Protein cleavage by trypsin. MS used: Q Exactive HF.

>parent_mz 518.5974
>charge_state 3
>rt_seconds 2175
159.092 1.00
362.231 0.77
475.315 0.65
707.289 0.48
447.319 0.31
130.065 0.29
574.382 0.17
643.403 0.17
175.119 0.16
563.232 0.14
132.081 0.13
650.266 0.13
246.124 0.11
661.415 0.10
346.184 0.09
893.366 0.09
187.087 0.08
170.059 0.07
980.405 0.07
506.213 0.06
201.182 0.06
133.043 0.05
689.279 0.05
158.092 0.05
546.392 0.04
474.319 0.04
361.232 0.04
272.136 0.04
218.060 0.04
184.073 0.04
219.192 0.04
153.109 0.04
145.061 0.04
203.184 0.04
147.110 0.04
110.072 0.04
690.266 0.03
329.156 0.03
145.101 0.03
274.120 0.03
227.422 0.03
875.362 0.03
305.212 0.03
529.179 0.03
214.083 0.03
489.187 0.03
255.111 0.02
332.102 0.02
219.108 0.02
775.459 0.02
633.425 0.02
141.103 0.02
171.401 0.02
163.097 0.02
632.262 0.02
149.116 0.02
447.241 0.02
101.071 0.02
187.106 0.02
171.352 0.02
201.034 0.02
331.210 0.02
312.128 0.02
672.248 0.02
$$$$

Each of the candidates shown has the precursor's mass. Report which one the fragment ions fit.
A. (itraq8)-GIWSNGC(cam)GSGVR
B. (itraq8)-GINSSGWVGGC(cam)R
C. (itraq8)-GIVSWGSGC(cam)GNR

C, that is, (itraq8)-GIVSWGSGC(cam)GNR. Tally of matched b and y ions: 4 for A, 3 for B and 12 for C.

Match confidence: 99%
Labelled peaks: 175.119 y(1); 346.184 y(3); 506.213 y(4); 563.232 y(5); 650.266 y(6); 707.289 y(7); 893.366 y(8); 980.405 y(9); 362.231 b(1); 475.315 b(2); 574.382 b(3); 661.415 b(4); 158.092 y(1)-NH3; 272.136 y(2)-NH3; 329.156 y(3)-NH3; 489.187 y(4)-NH3; 632.262 y(6)-H2O; 689.279 y(7)-H2O; 690.266 y(7)-NH3; 875.362 y(8)-H2O; 643.403 b(4)-H2O; 447.319 a(2); 546.392 a(3); 633.425 a(4); 145.061 internal GS; 187.106 internal VS; 218.060 internal GC(cam); 246.124 internal SW-CO; 274.120 internal SW; 332.102 internal C(cam)GN; 133.043 imm. C(cam); 159.092 imm. W; 305.212 tag ion